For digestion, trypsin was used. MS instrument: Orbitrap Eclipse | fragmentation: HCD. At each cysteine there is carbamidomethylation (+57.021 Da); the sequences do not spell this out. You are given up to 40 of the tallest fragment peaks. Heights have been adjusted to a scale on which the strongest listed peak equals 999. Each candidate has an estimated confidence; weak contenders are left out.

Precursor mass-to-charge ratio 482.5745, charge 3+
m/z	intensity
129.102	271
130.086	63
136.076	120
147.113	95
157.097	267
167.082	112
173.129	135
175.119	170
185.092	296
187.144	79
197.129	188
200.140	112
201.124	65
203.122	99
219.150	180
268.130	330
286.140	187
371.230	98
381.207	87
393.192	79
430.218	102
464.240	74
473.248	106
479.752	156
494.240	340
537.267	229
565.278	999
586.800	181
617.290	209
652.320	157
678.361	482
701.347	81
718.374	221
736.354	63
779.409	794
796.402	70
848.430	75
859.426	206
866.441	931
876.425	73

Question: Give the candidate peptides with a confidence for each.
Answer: AAMVDVGGKPDTER (confidence 99%)

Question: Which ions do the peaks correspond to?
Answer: 175.12: y1; 617.29: y5; 859.43: y8; 430.22: y8^2; 479.75: y9^2; 537.27: y10^2; 586.80: y11^2; 652.32: y12^2; 393.19: y7-NH3^2